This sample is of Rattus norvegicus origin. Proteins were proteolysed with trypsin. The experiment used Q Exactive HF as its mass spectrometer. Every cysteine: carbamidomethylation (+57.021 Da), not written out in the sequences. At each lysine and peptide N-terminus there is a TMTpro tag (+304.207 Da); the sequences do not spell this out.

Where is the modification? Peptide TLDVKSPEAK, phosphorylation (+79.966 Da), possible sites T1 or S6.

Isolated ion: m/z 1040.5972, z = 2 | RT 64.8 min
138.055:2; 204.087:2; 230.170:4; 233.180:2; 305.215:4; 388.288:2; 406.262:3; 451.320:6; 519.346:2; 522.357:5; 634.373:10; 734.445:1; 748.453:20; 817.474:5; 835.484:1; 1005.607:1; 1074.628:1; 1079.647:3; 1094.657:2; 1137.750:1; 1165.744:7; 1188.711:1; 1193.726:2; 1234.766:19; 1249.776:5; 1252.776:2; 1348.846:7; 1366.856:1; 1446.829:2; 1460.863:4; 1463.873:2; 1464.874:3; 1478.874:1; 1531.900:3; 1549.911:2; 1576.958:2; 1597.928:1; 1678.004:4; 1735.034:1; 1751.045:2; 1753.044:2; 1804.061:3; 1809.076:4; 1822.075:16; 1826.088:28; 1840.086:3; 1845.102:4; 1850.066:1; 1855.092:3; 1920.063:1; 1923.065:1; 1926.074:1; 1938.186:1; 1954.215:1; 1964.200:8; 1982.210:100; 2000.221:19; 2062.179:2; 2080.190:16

The modification must be on S6, not on T1, to fit b1 at 406.262, b5 at 1165.744 and y7 at 1446.829. TLDVKS[+79.9663]PEAK, with S6 as the site.

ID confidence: high, 99%
Ion assignments:
  305.215 tag ion
  406.262 b1
  451.320 y1
  519.346 b2
  522.357 y2
  634.373 b3
  748.453 y4
  817.474 y5-H3PO4
  1137.750 a5
  1165.744 b5
  1234.766 b6-H3PO4
  1249.776 y6-H3PO4
  1348.846 y7-H3PO4
  1446.829 y7
  1460.863 b8-H3PO4
  1463.873 y8-H3PO4
  1531.900 b9-H3PO4
  1576.958 y9-H3PO4
  2080.190 prec